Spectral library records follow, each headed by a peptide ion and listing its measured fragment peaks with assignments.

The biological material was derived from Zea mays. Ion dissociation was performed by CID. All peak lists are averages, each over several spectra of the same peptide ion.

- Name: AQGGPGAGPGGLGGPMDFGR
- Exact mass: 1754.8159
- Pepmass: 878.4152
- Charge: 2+
   ProductMz        I [%]   assignment
--------------------------------------
      3.0000            1
      4.0000            1
    379.2008           27           y3
    380.1513           10
    411.1924           14           b5
    451.1864           20       b6-NH3
    468.2127           15           b6
    495.2301           10
    511.2550           12           a7
    521.2362           14       b7-H2O
    522.2252           23       b7-NH3
    539.2484           80           b7
    568.2749            7           a8
    578.2580           13       b8-H2O
    579.2470           15       b8-NH3
    596.2690           53           b8
    609.2809            9       y13 2+
    721.8343           94       y16 2+
    722.3349          100 y16 2+ isotope
    750.3449           52          b10
    778.8554           90       y18 2+
    779.3541           98 y18 2+ isotope
    807.3651           12          b11
    836.3607           72           y8
    842.8838           11       y19 2+
    860.8859           14
    869.3973           55 precursor-H2O 2+
    869.8965           67 precursor-NH3 2+
    902.4316            8      b12-H2O
    903.4282            8      b12-NH3
    920.4455           39          b12
    949.4454           16           y9
    977.4670           17          b13
   1006.4646           18          y10
   1034.4855           13          b14
   1160.5361           46          y12
   1217.5571           65          y13
   1288.5944            8          y14
Estimated confidence: 0.99

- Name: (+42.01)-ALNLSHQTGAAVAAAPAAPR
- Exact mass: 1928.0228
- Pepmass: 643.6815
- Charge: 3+
   ProductMz        I [%]   assignment
--------------------------------------
    255.1412            4       y2-NH3
    414.2393           10           y4
    454.2575            5           b4
    473.7313           11    b9-H2O 2+
    482.7371            6        b9 2+
    494.2659            5       y5-NH3
    509.7444            3   b10-NH3 2+
    511.2897          100           y5
    518.2561           18       b10 2+
    553.7726           20       b11 2+
    582.2516            5
    582.3267           43           y6
    603.3072           10       b12 2+
    615.3710            7
    638.8255            6       b13 2+
    653.2903            6
    653.3624           71           y7
    678.3453            5           b6
    724.3991           86           y8
    806.4025           11           b7
    823.4677           15           y9
    843.4769           11
    880.4150            5
    894.5044            9          y10
    907.4503            8           b8
    914.5141            9
    964.4736           21           b9
    985.5479            9
   1035.5068           31          b10
   1106.5439           49          b11
   1205.6082            6          b12
Estimated confidence: 0.99